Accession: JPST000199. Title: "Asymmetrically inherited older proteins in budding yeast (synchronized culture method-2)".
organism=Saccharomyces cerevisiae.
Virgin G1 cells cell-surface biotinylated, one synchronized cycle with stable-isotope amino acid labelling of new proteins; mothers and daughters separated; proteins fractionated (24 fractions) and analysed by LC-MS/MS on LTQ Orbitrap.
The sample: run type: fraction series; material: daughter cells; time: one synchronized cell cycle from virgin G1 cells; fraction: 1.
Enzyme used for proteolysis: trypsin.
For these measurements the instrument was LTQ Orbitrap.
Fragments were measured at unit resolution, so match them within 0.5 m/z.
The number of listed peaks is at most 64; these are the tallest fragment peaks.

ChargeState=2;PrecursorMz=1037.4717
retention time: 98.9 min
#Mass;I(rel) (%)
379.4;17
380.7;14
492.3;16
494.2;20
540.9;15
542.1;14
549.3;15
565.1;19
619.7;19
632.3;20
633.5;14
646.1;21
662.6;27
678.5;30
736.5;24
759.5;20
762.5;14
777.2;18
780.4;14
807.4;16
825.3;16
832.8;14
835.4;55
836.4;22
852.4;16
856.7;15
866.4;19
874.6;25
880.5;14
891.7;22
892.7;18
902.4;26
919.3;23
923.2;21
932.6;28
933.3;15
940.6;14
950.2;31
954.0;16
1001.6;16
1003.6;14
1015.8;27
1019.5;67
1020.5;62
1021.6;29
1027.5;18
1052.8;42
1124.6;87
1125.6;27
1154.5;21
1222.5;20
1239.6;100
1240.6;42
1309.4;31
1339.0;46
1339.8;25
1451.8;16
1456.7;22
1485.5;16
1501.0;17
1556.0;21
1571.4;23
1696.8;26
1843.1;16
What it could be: {"DVTC[+57.0215]FIVDPSC[+57.0215]SGSGIFGR": "almost certain"}
Chemical formula: C88H136N24O30S2
Precursor error: -0.3 ppm
Organism: Saccharomyces cerevisiae
Observed mass: 2072.929 Da
Order not shown by the fragments: D1-F5, S12-S14, F17-R19
Fragment assignments:
379.4 → y3 +FGR
492.3 → y4 +I
549.3 → y5 +G
780.4 → y8 +SGS
940.6 → y9 +C[+57.0215]
1027.5 → y10 +S
1124.6 → y11 +P
1239.6 → y12 +D
1339.0 → y13 +V
1451.8 → y14 +I
736.5 → b6
835.4 → b7 +V
950.2 → b8 +D
762.5 → y8-H2O
1222.5 → y12-NH3
932.6 → b8-H2O
807.4 → a7
836.4 → b7+i
1125.6 → y11+i
1240.6 → y12+i